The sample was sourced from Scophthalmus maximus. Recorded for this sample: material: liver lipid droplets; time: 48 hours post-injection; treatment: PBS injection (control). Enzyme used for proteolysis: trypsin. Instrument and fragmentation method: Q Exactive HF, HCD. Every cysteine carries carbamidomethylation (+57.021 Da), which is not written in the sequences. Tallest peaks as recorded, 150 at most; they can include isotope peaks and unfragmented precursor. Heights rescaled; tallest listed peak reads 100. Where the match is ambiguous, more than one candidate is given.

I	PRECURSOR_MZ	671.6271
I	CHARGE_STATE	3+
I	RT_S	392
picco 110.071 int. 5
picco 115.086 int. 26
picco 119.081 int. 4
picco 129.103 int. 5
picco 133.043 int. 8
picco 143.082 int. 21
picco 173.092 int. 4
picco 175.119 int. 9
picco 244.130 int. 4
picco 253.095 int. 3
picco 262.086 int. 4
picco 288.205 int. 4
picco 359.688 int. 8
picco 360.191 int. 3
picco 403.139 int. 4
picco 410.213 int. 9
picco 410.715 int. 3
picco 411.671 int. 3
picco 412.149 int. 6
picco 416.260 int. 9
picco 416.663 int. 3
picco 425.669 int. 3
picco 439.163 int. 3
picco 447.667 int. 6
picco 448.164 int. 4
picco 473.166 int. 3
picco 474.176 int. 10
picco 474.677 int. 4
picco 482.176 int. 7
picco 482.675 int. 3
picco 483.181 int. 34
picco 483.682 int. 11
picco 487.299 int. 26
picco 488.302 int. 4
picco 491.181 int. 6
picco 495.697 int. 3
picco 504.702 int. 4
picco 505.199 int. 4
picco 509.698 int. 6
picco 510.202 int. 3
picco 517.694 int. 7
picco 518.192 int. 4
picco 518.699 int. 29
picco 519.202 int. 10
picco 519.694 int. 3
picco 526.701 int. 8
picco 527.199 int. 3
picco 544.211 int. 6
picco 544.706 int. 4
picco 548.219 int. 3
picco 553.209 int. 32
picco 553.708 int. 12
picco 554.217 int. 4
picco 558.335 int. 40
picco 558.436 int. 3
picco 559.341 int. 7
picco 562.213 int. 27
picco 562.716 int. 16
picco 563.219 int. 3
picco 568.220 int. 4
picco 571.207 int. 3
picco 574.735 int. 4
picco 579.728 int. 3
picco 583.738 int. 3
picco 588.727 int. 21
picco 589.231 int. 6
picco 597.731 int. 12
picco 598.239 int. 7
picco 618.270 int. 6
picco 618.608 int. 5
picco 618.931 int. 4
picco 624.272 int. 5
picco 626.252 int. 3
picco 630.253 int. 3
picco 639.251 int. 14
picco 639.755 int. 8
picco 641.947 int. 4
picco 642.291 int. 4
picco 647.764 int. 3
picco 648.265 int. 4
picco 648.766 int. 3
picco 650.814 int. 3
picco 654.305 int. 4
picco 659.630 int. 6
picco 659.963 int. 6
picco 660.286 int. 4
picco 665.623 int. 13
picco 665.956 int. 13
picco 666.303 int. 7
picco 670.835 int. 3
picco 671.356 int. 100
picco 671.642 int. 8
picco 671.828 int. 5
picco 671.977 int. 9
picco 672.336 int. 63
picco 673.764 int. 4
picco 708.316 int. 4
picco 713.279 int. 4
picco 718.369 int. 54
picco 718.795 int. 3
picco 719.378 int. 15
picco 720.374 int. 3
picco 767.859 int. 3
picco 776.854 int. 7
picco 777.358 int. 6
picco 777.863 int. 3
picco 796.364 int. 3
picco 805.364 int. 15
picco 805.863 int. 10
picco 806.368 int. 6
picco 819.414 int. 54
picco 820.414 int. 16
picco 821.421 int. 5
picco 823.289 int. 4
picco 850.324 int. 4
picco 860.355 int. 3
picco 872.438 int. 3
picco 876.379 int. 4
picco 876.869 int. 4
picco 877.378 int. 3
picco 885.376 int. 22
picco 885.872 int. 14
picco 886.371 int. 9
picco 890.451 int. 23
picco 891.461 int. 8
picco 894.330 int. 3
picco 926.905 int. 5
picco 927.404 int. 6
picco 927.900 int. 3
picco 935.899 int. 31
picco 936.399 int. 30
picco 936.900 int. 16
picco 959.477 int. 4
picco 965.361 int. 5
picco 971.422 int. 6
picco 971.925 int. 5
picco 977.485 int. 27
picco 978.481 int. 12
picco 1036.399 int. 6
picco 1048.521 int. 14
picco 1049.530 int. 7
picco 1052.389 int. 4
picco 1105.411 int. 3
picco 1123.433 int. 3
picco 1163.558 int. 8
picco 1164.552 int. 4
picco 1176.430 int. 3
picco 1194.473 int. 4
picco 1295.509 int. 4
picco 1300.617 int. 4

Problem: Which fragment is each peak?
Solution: 175.119 [y1 +R] | 288.205 [y2 +L] | 416.260 [y3 +Q] | 487.299 [y4 +A] | 558.335 [y5 +A] | 718.369 [y6 +C] | 359.688 [y6^2] | 819.414 [y7 +T] | 410.213 [y7^2] | 890.451 [y8 +A] | 977.485 [y9 +S] | 1048.521 [y10 +A] | 1163.558 [y11 +D] | 1300.617 [y12 +H] | 650.814 [y12^2] | 708.316 [y13^2 +D] | 776.854 [y14^2 +H] | 805.364 [y15^2 +G] | 885.376 [y16^2 +C] | 935.899 [y17^2 +T] | 624.272 [y17^3] | 971.422 [y18^2 +A] | 143.082 [b2 +AA] | 244.130 [b3 +T] | 713.279 [b7] | 850.324 [b8 +H] | 425.669 [b8^2] | 965.361 [b9 +D] | 483.181 [b9^2] | 1036.399 [b10 +A] | 518.699 [b10^2] | 1123.433 [b11 +S] | 562.213 [b11^2] | 1194.473 [b12 +A] | 597.731 [b12^2] | 1295.509 [b13 +T] | 648.265 [b13^2] | 872.438 [y8-H2O] | 959.477 [y9-H2O] | 642.291 [y12-NH3^2] | 767.859 [y14-H2O^2] | 796.364 [y15-H2O^2] | 876.379 [y16-H2O^2] | 876.869 [y16-NH3^2] | 926.905 [y17-H2O^2] | 416.663 [b8-H2O^2] | 474.176 [b9-H2O^2] | 509.698 [b10-H2O^2] | 1105.411 [b11-H2O] | 553.209 [b11-H2O^2] | 1176.430 [b12-H2O] | 588.727 [b12-H2O^2] | 639.251 [b13-H2O^2] | 115.086 [a2] | 665.623 [precursor-H2O^3] | 173.092 [int AT] | 253.095 [int HD] | 262.086 [int TC] | 110.071 [Imm-H] | 133.043 [Imm-C(cam)] | 360.191 [y6^2 M+1] | 410.715 [y7^2 M+1] | 474.677 [b9-H2O^2 M+1] | 483.682 [b9^2 M+1] | 488.302 [y4 M+1] | 510.202 [b10-H2O^2 M+1] | 519.202 [b10^2 M+1] | 553.708 [b11-H2O^2 M+1] | 559.341 [y5 M+1] | 562.716 [b11^2 M+1] | 563.219 [b11^2 M+2] | 589.231 [b12-H2O^2 M+1] | 639.755 [b13-H2O^2 M+1] | 648.766 [b13^2 M+1] | 665.956 [precursor-H2O^3 M+1] | 719.378 [y6 M+1] | 777.358 [y14^2 M+1] | 777.863 [y14^2 M+2] | 805.863 [y15^2 M+1] | 806.368 [y15^2 M+2] | 820.414 [y7 M+1] | 821.421 [y7 M+2] | 877.378 [y16-NH3^2 M+1] | 885.872 [y16^2 M+1] | 886.371 [y16^2 M+2] | 891.461 [y8 M+1] | 927.404 [y17-H2O^2 M+1] | 927.900 [y17-H2O^2 M+2] | 936.399 [y17^2 M+1] | 936.900 [y17^2 M+2] | 971.925 [y18^2 M+1] | 978.481 [y9 M+1] | 1049.530 [y10 M+1] | 1164.552 [y11 M+1]

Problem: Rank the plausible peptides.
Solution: AATCGHDHDASATCAAQLR
Confidence in the match: 0.99
Other possibilities: none in contention